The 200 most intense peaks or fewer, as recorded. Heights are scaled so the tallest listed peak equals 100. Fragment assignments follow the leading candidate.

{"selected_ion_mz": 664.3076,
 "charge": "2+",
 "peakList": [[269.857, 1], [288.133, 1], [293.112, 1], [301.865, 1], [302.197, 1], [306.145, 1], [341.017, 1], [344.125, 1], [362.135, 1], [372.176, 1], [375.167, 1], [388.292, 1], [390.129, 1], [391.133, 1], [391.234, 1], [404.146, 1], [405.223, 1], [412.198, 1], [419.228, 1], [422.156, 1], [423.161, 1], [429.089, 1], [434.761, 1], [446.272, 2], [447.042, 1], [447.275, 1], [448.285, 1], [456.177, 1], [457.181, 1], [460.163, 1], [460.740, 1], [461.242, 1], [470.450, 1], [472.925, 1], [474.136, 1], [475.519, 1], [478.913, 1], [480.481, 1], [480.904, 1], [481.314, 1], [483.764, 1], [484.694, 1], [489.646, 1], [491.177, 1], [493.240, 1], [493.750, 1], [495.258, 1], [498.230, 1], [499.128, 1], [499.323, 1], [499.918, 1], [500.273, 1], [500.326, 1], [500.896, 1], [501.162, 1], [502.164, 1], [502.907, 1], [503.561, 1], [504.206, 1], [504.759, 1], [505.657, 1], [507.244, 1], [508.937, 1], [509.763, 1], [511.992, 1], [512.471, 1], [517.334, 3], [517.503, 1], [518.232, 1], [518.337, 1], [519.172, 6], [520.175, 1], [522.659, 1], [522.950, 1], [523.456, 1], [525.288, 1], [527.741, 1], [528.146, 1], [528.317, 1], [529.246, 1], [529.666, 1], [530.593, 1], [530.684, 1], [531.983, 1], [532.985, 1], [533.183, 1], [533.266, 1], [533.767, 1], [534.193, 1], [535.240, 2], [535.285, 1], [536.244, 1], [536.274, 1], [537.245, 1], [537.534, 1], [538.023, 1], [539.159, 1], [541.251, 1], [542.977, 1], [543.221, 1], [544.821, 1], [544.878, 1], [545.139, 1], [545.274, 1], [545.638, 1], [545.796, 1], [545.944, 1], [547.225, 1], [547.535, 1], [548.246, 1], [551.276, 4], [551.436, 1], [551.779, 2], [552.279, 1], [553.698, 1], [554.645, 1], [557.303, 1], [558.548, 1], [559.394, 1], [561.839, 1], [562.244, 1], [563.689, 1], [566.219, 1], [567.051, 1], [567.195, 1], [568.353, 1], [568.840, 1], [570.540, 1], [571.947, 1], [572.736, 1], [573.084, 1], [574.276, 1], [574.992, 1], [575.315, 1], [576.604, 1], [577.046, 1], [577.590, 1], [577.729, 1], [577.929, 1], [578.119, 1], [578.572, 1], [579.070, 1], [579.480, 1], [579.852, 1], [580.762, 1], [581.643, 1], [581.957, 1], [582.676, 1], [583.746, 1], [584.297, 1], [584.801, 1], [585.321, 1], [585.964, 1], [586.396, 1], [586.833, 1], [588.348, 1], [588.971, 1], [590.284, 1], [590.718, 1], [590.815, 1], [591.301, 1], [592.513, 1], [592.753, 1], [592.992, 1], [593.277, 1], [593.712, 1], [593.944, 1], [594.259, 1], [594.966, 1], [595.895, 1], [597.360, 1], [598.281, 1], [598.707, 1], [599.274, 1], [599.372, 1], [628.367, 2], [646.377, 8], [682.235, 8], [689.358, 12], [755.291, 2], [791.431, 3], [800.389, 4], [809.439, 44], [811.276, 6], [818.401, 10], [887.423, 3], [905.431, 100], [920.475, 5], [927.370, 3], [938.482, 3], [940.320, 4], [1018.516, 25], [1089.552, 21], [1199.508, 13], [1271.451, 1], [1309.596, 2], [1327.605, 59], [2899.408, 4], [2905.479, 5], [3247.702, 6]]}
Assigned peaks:
1327.605 → p
809.439 → y6
646.377 → y5
682.235 → b5
811.276 → b6
519.172 → b4
920.475 → y7-H2O
551.276 → y8 2+
940.320 → b7
938.482 → y7
517.334 → y4
791.431 → y6-H2O
551.779 → y8 2+ isotope
628.367 → y5-H2O
535.240 → YEEL internal
520.175 → b4 isotope
422.156 → EYE internal
390.129 → b3
552.279 → y8 2+ 2nd isotope
536.244 → YEEL internal isotope
499.323 → y4-H2O
518.337 → y4 isotope
388.292 → y3
456.177 → YEY internal
362.135 → a3
460.740 → y7-H2O 2+
501.162 → b4-H2O
491.177 → a4
404.146 → EYE-H2O internal
500.326 → y4-H2O isotope
461.242 → y7-H2O 2+ isotope
405.223 → y6 2+
502.164 → b4-H2O isotope
372.176 → EEL internal
423.161 → EYE internal isotope
391.133 → b3 isotope
457.181 → YEY internal isotope
537.245 → YEEL internal 2nd isotope
500.273 → EELK internal
What it could be:
  [Gln->pyro-Glu]-QDYEYEELKK [99%]
Mods: cyclisation to pyroglutamate on the N-terminus | Formula: C60H86N12O22 | Explained intensity: 41% | Bond coverage: 6 of 9 | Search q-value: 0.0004 | Species: Clostridioides difficile

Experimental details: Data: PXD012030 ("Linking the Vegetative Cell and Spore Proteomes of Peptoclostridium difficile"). Derived from Clostridioides difficile 630. The sample: strain: 630; method: 15N metabolic labelling; ZIC-HILIC fractionation; nanoLC FT-ICR MS/MS. The peptides come from proteins digested with trypsin.